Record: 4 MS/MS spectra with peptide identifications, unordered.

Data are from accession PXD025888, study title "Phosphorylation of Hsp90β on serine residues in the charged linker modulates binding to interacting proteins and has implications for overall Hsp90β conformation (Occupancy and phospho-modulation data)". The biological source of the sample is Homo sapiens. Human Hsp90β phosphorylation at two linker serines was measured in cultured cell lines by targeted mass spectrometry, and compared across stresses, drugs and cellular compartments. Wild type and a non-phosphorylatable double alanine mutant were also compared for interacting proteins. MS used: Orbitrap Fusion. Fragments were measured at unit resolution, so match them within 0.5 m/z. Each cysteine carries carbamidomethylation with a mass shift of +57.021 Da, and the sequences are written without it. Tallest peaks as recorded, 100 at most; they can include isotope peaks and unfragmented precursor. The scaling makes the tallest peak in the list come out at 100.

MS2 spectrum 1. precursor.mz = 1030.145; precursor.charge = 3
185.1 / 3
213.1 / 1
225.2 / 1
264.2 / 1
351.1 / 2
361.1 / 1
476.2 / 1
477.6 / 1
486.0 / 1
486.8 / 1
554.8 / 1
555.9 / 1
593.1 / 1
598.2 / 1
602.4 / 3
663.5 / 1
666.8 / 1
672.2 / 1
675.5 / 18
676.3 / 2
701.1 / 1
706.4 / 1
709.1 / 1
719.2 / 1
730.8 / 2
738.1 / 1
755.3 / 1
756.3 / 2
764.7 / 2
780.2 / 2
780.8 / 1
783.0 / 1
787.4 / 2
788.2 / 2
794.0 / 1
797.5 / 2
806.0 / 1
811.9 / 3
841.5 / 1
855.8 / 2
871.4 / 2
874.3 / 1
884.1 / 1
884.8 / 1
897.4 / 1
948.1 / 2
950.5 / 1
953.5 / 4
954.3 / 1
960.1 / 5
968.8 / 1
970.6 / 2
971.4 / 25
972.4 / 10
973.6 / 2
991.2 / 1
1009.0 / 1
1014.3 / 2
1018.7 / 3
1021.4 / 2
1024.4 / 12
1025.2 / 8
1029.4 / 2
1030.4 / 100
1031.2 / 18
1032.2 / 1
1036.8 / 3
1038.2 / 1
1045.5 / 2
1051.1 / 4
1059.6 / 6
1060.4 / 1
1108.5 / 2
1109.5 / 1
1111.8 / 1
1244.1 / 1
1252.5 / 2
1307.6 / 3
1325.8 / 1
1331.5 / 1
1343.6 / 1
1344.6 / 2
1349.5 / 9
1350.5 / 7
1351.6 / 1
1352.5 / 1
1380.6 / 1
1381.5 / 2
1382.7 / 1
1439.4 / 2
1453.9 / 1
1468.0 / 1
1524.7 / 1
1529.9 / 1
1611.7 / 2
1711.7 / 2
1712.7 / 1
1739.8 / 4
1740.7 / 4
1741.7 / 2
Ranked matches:
- LVPR[+10.0083]PGSGSSSGSSNSGSQPGSHPGSQSGSGER[+10.0083] (99%)
Modifications: a heavy SILAC label on R4 and a heavy SILAC label on R33
Elemental formula: C108[13C]12H194N36[15N]8O51
From protein: Mitogen-activated protein kinase kinase kinase kinase 4 (MAP4K4, O95819)
Stretches of unproven order: L1-V2, P3-R4, P5-N15, S16-G17, G25-Q27, S28-E32
Peak identities: 971.4 y10; 675.5 y14(2+); 1024.4 precursor-H2O(3+); 972.4 y10 isotope; 1349.5 y14; 1350.5 y14 isotope; 1059.6 b23(2+); 1740.7 b19 isotope; 1739.8 b19; 1018.7 y22-H2O(2+); 185.1 y1; 1611.7 b18; 1252.5 y13; 1108.5 y11; 991.2 b22(2+); 874.3 y9; 1380.6 b15; 598.2 y12(2+); 213.1 b2; 783.0 y16(2+); 1109.5 y11 isotope; 1244.1 b27(2+); 476.2 b4; 1524.7 b17; 1331.5 y14-H2O

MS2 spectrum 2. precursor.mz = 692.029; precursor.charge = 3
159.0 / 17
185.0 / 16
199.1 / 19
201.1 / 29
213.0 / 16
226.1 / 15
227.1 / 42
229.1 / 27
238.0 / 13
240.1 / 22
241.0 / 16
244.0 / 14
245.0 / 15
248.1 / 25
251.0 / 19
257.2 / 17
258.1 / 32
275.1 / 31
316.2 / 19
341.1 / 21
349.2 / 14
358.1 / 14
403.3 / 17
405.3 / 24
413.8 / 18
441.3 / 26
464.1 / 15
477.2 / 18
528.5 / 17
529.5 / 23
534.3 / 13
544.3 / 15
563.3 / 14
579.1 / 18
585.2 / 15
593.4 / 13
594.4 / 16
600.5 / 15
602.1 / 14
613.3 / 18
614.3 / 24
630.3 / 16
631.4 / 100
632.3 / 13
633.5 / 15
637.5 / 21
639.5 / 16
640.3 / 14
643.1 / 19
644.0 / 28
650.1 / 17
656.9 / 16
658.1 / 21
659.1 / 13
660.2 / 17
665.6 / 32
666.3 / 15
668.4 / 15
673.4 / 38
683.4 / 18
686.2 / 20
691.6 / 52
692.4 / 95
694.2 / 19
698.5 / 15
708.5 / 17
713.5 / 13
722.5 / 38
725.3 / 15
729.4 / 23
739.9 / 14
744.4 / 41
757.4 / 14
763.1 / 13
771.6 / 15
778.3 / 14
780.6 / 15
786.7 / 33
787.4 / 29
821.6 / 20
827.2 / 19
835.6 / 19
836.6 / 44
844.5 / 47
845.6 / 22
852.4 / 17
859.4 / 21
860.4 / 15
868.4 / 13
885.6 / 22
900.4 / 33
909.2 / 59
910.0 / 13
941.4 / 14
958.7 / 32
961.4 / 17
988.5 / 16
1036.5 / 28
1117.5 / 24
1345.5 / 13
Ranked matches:
- K[+8.0142]ETK[+8.0142]PEPMEEDLPENK[+8.0142]K[+8.0142] (99%)
Modifications: a heavy SILAC label on K1, a heavy SILAC label on K4, a heavy SILAC label on K16 and a heavy SILAC label on K17
Elemental formula: C63[13C]24H144N14[15N]8O32S
From protein: Stress-induced-phosphoprotein 1 (STIP1, P31948)
Stretches of unproven order: K1-K4, P5-E6, N15-K17
Peak identities: 631.4 y5; 744.4 y6; 722.5 b12(2+); 673.4 y11(2+); 786.7 y13(2+); 665.6 b11(2+); 248.1 b2-H2O; 1117.5 y9; 405.3 y3; 614.3 y5-NH3; 729.4 b6; 859.4 y7; 686.2 precursor-H2O(3+); 835.6 b14(2+); 413.8 b7(2+); 988.5 y8; 860.4 y7 isotope; 349.2 b3-H2O; 534.3 y4; 632.3 y5 isotope; 1345.5 y11

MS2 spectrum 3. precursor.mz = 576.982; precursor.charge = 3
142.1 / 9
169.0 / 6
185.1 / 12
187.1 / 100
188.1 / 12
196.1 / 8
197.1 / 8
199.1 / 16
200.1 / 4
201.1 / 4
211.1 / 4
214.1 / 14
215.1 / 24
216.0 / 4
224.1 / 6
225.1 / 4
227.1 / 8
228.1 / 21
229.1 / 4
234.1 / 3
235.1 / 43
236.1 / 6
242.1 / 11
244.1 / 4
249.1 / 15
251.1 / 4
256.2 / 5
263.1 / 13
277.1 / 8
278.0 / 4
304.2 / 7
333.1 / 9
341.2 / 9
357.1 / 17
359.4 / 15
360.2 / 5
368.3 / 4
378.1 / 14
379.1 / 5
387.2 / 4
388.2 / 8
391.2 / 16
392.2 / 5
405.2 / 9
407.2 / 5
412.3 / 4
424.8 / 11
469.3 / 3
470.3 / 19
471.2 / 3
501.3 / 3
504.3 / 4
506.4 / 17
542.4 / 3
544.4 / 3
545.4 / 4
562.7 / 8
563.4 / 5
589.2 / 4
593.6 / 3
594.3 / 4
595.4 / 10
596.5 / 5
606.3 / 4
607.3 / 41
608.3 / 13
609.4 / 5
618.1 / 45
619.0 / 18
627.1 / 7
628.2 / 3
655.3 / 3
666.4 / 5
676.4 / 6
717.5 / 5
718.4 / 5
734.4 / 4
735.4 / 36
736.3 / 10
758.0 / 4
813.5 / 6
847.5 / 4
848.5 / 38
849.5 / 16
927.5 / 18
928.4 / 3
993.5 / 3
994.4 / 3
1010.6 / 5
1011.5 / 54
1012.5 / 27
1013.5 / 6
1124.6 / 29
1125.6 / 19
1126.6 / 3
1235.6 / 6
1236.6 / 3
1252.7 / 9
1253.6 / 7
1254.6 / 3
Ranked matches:
- DVYVQLYLQHLTAR[+10.0083] (99%)
Modifications: a heavy SILAC label on R14
Elemental formula: C73[13C]6H123N17[15N]4O22
From protein: Lamina-associated polypeptide 2, isoform alpha (TMPO, P42166)
Stretches of unproven order: D1-V2
Peak identities: 187.1 a2; 1011.5 y8; 607.3 y5; 848.5 y7; 735.4 y6; 1124.6 y9; 1012.5 y8 isotope; 215.1 b2; 470.3 y4; 1125.6 y9 isotope; 357.1 y3; 506.4 y8(2+); 849.5 y7 isotope; 378.1 b3; 608.3 y5 isotope; 185.1 y1; 424.8 y7(2+); 736.3 y6 isotope; 1252.7 y10; 1253.6 y10 isotope; 676.4 y11(2+); 256.2 y2; 717.5 y6-H2O; 379.1 b3 isotope; 758.0 y12(2+); 471.2 y4 isotope; 994.4 b8; 993.5 y8-H2O

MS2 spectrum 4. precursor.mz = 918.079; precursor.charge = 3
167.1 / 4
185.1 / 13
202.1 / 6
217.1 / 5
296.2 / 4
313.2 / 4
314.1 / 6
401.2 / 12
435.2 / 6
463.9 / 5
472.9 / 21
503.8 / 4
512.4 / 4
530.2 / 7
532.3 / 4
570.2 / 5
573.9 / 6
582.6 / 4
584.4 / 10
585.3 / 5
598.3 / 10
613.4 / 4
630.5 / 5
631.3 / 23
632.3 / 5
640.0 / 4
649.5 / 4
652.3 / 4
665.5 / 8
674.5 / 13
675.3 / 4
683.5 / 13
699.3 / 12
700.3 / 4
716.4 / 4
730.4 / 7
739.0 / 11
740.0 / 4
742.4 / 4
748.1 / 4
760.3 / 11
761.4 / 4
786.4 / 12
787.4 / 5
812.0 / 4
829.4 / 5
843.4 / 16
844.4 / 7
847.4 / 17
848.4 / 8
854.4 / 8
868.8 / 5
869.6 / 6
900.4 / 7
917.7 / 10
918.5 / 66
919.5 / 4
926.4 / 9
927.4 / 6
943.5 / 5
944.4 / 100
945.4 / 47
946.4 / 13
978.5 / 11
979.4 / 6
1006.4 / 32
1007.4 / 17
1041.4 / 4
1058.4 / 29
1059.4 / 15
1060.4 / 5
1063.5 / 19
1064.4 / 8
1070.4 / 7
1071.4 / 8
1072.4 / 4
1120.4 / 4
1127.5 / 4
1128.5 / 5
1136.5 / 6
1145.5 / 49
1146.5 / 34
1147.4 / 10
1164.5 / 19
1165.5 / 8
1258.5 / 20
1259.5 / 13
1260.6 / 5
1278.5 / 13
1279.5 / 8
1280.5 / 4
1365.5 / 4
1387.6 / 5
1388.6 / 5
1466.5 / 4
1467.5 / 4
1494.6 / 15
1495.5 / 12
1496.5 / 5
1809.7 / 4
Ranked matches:
- R[+10.0083]GPNYTSGYGTNSELSNPSETESER[+10.0083] (99%)
Modifications: a heavy SILAC label on R1 and a heavy SILAC label on R25
Elemental formula: C99[13C]12H170N26[15N]8O47
From protein: RNA-binding protein FXR1 (FXR1, P51114)
Stretches of unproven order: R1-N4
Peak identities: 944.4 y8; 1145.5 y10; 945.4 y8 isotope; 1146.5 y10 isotope; 1006.4 b9; 1058.4 y9; 631.3 y5; 472.9 y8(2+); 1258.5 y11; 1063.5 b10; 1164.5 b11; 1007.4 b9 isotope; 847.4 y7; 843.4 b8; 1494.6 b14; 1059.4 y9 isotope; 185.1 y1; 1259.5 y11 isotope; 683.5 b13(2+); 1278.5 b12; 674.5 b13-H2O(2+); 1495.5 b14 isotope; 401.2 y3; 699.3 b6; 786.4 b7; 739.0 b14-H2O(2+); 978.5 a9; 760.3 y6; 598.3 b5; 926.4 y8-H2O; 1064.4 b10 isotope; 1165.5 b11 isotope; 848.4 y7 isotope; 1279.5 b12 isotope; 530.2 y4; 844.4 b8 isotope; 314.1 y2; 435.2 b4; 1136.5 a11; 1128.5 y10-NH3; 787.4 b7 isotope; 1387.6 y12; 1388.6 y12 isotope; 632.3 y5 isotope; 829.4 y7-H2O; 700.3 b6 isotope; 296.2 y2-H2O; 761.4 y6 isotope; 503.8 b9(2+); 1365.5 b13; 640.0 b12(2+); 1041.4 y9-NH3; 532.3 b10(2+); 1127.5 y10-H2O; 167.1 y1-H2O